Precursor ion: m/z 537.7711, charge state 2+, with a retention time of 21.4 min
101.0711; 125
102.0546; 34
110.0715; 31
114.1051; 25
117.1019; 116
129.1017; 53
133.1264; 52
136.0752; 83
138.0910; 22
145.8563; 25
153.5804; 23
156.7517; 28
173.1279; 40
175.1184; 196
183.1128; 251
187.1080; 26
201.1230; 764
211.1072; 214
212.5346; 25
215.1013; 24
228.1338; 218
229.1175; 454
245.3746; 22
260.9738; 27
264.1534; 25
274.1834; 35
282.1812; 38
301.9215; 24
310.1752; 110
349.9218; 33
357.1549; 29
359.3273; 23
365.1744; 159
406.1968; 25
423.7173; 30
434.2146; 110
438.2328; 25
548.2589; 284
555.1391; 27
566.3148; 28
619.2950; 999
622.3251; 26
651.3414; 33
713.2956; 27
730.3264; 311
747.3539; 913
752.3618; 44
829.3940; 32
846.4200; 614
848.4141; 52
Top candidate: EVVQANC(+57.02)VR
Reliability: 99%
Modifications: carbamidomethylation on C7
Precursor error: -1.1 ppm
Matched intensity: 79%
Source protein: EEIG family member 2 (EEIG2, Q5T8I3)
Position in protein: 47-55
Organism: Homo sapiens
Ion assignments: 101.0711 imm. Q; 102.0546 a(1); 175.1184 y(1); 201.1230 a(2); 211.1072 b(2)-H2O; 228.1338 internal-VQ; 229.1175 b(2); 274.1834 y(2); 310.1752 b(3)-H2O; 423.7173 y(7)++; 434.2146 y(3); 438.2328 b(4)-H2O; 548.2589 y(4); 619.2950 y(5); 730.3264 y(6)-NH3; 747.3539 y(6); 829.3940 y(7)-NH3; 846.4200 y(7)

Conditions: Derived from Homo sapiens. Digestion of the proteins employed trypsin. Fragmented by HCD.